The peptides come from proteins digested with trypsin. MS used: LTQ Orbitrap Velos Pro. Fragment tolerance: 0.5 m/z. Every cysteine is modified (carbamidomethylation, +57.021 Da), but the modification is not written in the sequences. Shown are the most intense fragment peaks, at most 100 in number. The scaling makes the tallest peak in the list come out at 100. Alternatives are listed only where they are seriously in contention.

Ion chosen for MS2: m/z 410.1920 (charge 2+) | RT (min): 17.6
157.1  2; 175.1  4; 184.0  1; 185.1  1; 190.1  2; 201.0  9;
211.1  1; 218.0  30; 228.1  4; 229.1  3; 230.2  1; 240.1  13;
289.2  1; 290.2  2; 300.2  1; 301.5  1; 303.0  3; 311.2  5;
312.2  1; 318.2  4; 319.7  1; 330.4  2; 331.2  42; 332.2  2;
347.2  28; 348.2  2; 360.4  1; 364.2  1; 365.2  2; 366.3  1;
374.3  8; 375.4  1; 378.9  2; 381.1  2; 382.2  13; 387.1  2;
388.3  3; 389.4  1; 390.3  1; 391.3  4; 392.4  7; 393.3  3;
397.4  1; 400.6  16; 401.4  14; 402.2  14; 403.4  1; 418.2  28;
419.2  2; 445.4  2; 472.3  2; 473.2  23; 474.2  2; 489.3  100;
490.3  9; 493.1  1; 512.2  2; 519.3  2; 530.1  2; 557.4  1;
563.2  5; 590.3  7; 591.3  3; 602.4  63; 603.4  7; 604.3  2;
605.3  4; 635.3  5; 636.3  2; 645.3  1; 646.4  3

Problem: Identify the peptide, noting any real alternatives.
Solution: GCIAAGDR, probability 0.99

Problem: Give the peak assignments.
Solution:
ion	m/z
y1	175.1
b2	218.0
b3	331.2
y3	347.2
b4	402.2
y4	418.2
y4 iso1	419.2
y5-NH3	472.3
b5	473.2
b5 iso1	474.2
y5	489.3
y5 iso1	490.3
y6	602.4
y6 iso1	603.4

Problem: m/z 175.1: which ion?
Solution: What appears at m/z 175.1 is y1, namely the last residue (R), charge 1+.